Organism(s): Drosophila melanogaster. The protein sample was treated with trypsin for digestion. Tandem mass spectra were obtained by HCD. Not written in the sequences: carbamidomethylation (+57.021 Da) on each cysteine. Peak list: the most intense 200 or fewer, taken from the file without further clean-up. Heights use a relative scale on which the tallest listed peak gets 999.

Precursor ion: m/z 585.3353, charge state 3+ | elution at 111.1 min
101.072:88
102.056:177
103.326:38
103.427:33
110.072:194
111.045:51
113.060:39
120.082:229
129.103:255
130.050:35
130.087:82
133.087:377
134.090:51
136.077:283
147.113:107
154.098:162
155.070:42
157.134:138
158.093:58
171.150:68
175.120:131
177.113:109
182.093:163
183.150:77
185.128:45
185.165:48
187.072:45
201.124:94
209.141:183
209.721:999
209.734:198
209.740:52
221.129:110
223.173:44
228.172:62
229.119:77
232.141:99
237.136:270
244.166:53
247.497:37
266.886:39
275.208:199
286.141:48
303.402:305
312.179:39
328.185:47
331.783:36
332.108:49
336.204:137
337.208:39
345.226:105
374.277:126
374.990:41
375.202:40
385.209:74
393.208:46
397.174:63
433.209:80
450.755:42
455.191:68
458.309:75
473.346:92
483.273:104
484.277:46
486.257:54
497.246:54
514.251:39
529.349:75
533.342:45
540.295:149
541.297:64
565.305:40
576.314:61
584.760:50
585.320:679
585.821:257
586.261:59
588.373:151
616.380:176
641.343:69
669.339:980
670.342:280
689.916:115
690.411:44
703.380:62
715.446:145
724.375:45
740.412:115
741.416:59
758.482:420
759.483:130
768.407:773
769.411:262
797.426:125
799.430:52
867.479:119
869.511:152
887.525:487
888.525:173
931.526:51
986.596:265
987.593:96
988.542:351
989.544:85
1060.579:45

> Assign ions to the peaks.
[(147.113, "y1"), (275.208, "y2"), (374.277, "y3"), (473.346, "y4"), (588.373, "y5"), (758.482, "y7"), (887.525, "y8"), (986.596, "y9"), (237.136, "b2"), (336.204, "b3"), (483.273, "b4"), (540.295, "b5"), (669.339, "b6"), (768.407, "b7"), (867.479, "b8"), (129.103, "y1-H2O"), (130.087, "y1-NH3"), (869.511, "y8-H2O"), (209.141, "a2"), (641.343, "a6"), (740.412, "a7"), (187.072, "GE internal"), (201.124, "EV-CO internal"), (228.172, "VK internal"), (229.119, "EV internal"), (286.141, "GEV internal"), (328.185, "EVV internal"), (385.209, "GEVV internal"), (433.209, "VFGE internal"), (102.056, "E immonium"), (110.072, "H immonium"), (120.082, "F immonium"), (337.208, "b3 M+1"), (484.277, "b4 M+1"), (541.297, "b5 M+1"), (670.342, "b6 M+1"), (741.416, "a7 M+1"), (759.483, "y7 M+1"), (769.411, "b7 M+1"), (888.525, "y8 M+1"), (987.593, "y9 M+1")]

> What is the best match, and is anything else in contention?
  HVVFGEVVEGLDVVKK, very high

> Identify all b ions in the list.
b2, b3, b4, b5, b6, b7 and b8.

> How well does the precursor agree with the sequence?
We calculate m/z 585.3331, so the error is +3.8 ppm.

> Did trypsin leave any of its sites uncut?
Yes, 1: after K15.

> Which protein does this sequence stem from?
Peptidyl-prolyl cis-trans isomerase (Cyp1, P25007), residues 189 to 204; number of other genes with the same peptide: 1.